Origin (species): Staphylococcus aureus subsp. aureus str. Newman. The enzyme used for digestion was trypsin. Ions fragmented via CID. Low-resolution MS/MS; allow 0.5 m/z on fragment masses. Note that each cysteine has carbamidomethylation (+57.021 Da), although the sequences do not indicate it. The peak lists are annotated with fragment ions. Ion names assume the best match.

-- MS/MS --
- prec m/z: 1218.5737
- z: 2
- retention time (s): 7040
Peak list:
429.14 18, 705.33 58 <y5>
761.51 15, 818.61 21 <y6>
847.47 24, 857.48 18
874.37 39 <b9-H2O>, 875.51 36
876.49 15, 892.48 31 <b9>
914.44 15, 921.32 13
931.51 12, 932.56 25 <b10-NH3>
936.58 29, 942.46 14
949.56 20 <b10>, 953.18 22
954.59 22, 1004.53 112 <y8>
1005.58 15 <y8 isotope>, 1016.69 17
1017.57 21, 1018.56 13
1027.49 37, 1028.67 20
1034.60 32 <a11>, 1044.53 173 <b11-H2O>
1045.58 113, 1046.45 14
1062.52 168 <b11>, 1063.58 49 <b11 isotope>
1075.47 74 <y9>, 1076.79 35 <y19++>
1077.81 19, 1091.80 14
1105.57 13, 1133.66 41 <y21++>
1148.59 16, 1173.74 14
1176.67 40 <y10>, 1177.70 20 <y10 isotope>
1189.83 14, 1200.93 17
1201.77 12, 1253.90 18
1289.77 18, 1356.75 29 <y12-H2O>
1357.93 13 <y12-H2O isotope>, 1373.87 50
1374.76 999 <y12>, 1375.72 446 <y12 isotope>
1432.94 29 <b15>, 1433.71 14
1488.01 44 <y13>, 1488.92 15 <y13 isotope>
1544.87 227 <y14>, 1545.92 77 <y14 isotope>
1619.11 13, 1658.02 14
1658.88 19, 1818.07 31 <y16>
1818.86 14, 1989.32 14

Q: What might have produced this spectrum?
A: {"GIGGYGNCIGIPTTAGEIEFDER(+10)": "99%"}

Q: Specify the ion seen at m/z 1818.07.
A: You are looking at y16 at m/z 1818.07, which corresponds to the last 16 residues (CIGIPTTAGEIEFDER), charge 1+.

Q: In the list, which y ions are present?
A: y5, y6, y8, y9, y10, y12, y13, y14, y16, y19 and y21.